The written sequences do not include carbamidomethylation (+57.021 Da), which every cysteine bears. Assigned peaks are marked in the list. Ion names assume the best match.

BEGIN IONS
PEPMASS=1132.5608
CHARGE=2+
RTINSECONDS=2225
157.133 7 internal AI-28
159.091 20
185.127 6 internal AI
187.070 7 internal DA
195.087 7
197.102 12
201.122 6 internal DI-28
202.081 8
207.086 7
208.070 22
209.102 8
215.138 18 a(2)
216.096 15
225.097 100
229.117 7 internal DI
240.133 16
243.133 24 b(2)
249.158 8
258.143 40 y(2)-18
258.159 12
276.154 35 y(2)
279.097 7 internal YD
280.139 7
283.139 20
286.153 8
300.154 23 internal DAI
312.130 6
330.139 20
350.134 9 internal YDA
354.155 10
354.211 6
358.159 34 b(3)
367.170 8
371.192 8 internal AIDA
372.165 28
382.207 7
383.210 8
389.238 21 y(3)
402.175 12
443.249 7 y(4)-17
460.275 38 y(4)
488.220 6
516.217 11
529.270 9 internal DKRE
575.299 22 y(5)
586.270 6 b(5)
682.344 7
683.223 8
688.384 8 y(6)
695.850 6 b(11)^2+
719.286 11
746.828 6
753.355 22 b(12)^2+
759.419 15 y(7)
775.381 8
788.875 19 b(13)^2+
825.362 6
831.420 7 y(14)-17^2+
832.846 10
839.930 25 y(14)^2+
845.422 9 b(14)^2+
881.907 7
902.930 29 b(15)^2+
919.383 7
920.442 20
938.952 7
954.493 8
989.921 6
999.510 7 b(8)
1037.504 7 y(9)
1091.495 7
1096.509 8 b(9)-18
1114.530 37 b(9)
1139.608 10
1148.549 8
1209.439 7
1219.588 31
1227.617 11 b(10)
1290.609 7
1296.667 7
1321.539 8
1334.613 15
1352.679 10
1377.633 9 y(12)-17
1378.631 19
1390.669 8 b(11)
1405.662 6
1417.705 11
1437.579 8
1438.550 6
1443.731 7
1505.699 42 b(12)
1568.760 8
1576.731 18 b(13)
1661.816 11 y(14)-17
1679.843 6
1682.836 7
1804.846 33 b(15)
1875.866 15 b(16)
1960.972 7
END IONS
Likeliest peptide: IEDIDKREDIYDAIDALEK
How sure: high
Mods: none
Bond coverage: 13 of 18
Source protein: Protein translocase subunit SecA (secA, A5F9W6)
Residues: 77-95
Species: Flavobacterium johnsoniae
Residues whose order the peaks leave open: I1-E2, I4-D5, K6-E8, E18-K19

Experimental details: Material from Flavobacterium johnsoniae UW101 was analysed. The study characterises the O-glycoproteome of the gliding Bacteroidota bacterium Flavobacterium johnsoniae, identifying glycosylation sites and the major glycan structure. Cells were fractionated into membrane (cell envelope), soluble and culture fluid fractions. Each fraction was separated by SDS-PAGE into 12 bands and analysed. Conditions of this sample: strain: UW101; material: soluble fraction; extract: SDS-PAGE gel bands, trypsin digest. Proteins were cut into peptides with trypsin. MS used: Orbitrap Fusion Lumos.